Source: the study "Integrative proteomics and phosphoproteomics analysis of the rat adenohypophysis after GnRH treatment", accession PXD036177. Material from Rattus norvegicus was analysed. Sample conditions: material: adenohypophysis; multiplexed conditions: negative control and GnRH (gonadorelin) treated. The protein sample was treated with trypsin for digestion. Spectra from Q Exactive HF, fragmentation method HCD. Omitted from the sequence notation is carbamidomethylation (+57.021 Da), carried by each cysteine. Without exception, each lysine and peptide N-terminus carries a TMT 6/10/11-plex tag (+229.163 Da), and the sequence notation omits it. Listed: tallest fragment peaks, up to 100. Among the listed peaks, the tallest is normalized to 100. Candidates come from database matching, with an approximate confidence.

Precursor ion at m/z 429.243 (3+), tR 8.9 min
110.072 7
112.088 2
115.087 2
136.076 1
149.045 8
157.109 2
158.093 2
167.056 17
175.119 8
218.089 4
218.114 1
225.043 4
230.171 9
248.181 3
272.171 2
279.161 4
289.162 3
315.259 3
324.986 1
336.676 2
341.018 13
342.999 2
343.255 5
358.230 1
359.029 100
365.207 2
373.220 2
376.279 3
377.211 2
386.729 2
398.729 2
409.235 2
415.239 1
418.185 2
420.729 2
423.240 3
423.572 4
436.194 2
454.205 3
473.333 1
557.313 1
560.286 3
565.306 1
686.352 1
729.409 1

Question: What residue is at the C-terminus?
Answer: That is arginine (R).

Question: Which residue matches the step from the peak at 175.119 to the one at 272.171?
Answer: It works out to 97.052, which fits proline (P) (residue mass 97.053).

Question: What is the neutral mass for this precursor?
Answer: 1284.707 Da = 3 × (m/z − 1.00728).

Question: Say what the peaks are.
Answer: [(175.119, "y1"), (272.171, "y2"), (557.313, "y4"), (279.161, "y4++"), (336.676, "y5++"), (343.255, "b1"), (729.409, "b4"), (365.207, "b4++"), (157.109, "y1-H2O"), (158.093, "y1-NH3"), (420.729, "b5-H2O++"), (315.259, "a1"), (423.240, "parent-H2O+++"), (423.572, "parent-NH3+++"), (112.088, "imm. R-NH3"), (230.171, "intact tag")]

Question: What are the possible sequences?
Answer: LRDDERPR
Posterior probability: 98%
Close rivals: none close

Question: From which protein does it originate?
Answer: LEM domain nuclear envelope protein 2 (Lemd2, A0ABK0LKT7), residues 44 to 51.

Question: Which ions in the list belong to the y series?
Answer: y1, y2, y4 and y5.

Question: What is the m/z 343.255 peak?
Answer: Identity of m/z 343.255: b1 - the first residue (L), charge 1+.

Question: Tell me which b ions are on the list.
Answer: b1 and b4.